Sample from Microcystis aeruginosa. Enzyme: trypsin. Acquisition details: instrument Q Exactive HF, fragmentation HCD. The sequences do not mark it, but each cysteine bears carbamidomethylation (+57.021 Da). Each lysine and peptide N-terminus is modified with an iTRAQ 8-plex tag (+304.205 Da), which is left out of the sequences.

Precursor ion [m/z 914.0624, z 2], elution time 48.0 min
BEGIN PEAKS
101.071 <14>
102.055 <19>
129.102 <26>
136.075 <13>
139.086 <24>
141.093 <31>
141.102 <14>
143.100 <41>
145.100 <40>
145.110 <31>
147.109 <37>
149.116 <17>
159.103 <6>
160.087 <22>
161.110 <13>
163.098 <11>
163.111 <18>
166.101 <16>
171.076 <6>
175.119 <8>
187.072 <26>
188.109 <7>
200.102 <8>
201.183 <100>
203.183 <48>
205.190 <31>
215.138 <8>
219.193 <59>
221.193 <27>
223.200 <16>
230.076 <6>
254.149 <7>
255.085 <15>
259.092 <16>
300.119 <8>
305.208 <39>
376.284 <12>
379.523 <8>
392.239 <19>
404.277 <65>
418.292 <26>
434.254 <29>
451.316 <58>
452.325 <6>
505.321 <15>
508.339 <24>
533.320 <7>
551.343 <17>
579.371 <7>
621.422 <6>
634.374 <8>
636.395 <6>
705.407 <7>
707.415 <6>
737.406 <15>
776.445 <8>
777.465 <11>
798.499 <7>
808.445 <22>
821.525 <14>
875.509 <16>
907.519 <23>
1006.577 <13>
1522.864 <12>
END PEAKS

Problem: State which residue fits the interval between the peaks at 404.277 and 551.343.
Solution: The peaks are 147.066 apart, matching phenylalanine (F) with residue mass 147.068.

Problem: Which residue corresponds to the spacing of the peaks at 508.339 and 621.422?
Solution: Between the peaks lies a gap of 113.083, matching leucine or isoleucine (L/I), for which the residue mass is 113.084.

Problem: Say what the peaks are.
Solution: y1+ +K at 451.316, y2+ +G at 508.339, y3+ +L at 621.422, y5+ +SL at 821.525, b1+ +V at 404.277, b2+ +F at 551.343, b4+ +GE at 737.406, b5+ +A at 808.445, b6+ +V at 907.519, b7+ +V at 1006.577, a1+ at 376.284, immonium E at 102.055, tag ion at 305.208

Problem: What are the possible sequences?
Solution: VFGEAVVSLLGK
Confidence: 0.99

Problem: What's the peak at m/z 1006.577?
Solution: The m/z 1006.577 peak is b7+, meaning the first 7 residues (VFGEAVV), charge 1+.

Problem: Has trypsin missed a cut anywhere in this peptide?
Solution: No, none.